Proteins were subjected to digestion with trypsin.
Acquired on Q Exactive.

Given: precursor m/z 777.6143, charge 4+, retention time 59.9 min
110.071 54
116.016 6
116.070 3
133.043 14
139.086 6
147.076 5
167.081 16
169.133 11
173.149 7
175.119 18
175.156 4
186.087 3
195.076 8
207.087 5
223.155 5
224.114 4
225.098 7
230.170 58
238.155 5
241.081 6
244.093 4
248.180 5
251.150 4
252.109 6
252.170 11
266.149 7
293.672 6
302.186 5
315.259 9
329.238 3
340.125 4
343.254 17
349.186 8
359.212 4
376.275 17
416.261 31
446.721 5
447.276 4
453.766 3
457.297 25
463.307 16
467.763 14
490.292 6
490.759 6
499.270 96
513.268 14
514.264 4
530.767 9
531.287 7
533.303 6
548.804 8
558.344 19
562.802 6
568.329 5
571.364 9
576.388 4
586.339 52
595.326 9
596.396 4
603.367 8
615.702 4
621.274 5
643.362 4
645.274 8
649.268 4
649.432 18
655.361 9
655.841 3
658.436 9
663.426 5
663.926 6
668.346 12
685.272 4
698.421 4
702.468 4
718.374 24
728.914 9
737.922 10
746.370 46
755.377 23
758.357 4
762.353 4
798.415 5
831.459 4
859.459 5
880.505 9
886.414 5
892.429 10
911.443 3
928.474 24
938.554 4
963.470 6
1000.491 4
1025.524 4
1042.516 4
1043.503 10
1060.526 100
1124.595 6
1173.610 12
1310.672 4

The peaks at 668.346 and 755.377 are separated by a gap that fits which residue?
Peak-to-peak difference 87.031; matches serine (S), residue mass 87.032.

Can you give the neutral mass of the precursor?
From (m/z − 1.00728) × 4 we get 3106.428 Da.

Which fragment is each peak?
y1 +R at 175.119; y3 +LQ at 416.261; y4 +D at 531.287; y4(2+) at 266.149; y5 +H at 668.346; y6 +S at 755.377; y7 +H at 892.429; y7(2+) at 446.721; y8 +A at 963.470; y9 +P at 1060.526; y9(2+) at 530.767; y10 +L at 1173.610; y11 +H at 1310.672; y11(2+) at 655.841; b1 +(tmt)-L at 343.254; b2 +N at 457.297; b3 +E at 586.339; b4 +C(cam) at 746.370; b5 +I at 859.459; y4-17 at 514.264; y9-18 at 1042.516; y9-17 at 1043.503; b3-18 at 568.329; b6-98 at 928.474; b7-98 at 1025.524; b8-98 at 1124.595; a1 at 315.259; a3 at 558.344; a4 at 718.374; a5 at 831.459; int AN at 186.087; int HS-18 at 207.087; int HL-28 at 223.155; int NH-28 at 224.114; int HS at 225.098; int NE at 244.093; int HL at 251.150; int NH at 252.109; int SHD at 340.125; int PAHSHD at 645.274; H immonium at 110.071; C(cam) immonium at 133.043; cleaved tag at 230.170

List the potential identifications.
(tmt)-LNEC(cam)IS(ph)PVANEM(ox)NHLPAHSHDLQR
Confidence: 0.99

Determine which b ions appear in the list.
b1, b2, b3, b4 and b5.

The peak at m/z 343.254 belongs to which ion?
That peak, m/z 343.254, is b1: the first residue (L), charge 1+.

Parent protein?
Nuclear autoantigen Sp-100 (SP100, P23497), residues 13 to 36.